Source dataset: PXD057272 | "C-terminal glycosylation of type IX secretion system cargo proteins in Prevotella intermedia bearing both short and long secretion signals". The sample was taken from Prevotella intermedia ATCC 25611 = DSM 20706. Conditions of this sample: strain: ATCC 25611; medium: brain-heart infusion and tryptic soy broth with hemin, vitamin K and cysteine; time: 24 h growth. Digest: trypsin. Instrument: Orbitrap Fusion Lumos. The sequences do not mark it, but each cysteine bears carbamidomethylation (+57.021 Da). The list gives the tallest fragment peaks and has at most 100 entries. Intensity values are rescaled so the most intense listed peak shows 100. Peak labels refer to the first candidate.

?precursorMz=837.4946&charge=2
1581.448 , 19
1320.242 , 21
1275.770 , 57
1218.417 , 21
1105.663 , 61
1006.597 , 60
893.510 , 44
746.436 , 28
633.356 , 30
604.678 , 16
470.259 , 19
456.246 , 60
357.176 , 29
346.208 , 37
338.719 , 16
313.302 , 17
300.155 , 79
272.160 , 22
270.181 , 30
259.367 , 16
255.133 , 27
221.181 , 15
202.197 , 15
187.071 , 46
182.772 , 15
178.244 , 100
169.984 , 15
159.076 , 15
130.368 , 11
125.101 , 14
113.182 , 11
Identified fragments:
159.076	a2
187.071	b2
270.181	internal LVG
272.160	a3
300.155	b3
346.208	y3
456.246	b5
633.356	y6
746.436	y7
893.510	y8
1006.597	y9
1105.663	y10
1275.770	y12
Assignment: DALVGIVLFLSSLAQK
How sure: almost certain, 99%
Other possibilities: none
Elemental formula: C78H132N18O22 | Monoisotopic mass: 1672.9764 Da | Precursor error: -1.0 ppm | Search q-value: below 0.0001 | Residues whose order the peaks leave open: D1-A2, S11-L13, A14-K16